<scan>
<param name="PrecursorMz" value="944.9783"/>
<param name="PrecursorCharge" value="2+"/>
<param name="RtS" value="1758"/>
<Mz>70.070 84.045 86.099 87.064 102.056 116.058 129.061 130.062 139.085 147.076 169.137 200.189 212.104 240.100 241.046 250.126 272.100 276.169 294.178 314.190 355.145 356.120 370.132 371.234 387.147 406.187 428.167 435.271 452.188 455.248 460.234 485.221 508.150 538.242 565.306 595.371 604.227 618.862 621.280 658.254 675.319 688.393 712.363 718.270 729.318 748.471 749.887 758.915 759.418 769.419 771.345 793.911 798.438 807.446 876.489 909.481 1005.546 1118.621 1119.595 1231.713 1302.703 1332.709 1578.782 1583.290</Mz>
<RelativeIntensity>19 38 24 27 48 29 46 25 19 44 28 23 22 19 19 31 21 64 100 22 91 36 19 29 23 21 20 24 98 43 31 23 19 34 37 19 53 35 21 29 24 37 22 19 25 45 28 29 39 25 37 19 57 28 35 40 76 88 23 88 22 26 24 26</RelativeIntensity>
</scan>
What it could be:
- EQDPSTLLEQNLNIFK	high
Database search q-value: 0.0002; From protein: L-lactate dehydrogenase A-like 6A (411189, A0A7M7R5B5); Termini: one end was not made by the enzyme
Fragment ions:
294.178: y2
876.489: y7
1005.546: y8
1118.621: y9
1231.713: y10
1332.709: y11
758.915: y13 2+
658.254: b6
771.345: b7
276.169: y2-H2O
749.887: y13-H2O 2+
807.446: y14-H2O 2+
240.100: b2-H2O
356.120: b3-NH3
452.188: b4-H2O
1578.782: b14-NH3
102.056: a1
84.045: imm E-H2O
86.099: imm L/I
759.418: y13 2+ 13C

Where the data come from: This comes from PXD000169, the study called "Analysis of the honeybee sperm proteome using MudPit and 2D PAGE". Species of origin: Apis mellifera. The study catalogues the proteins of honeybee sperm. Sperm was separated from seminal fluid of pooled ejaculates from sexually mature males and analysed by 2D PAGE with LC-MS of spots and by gel-free MudPIT. Conditions of this sample: material: sperm; time: adult male, 2-3 weeks after emergence; method: MudPIT, strong cation exchange then C18, Agilent QTOF. Proteins were digested with trypsin.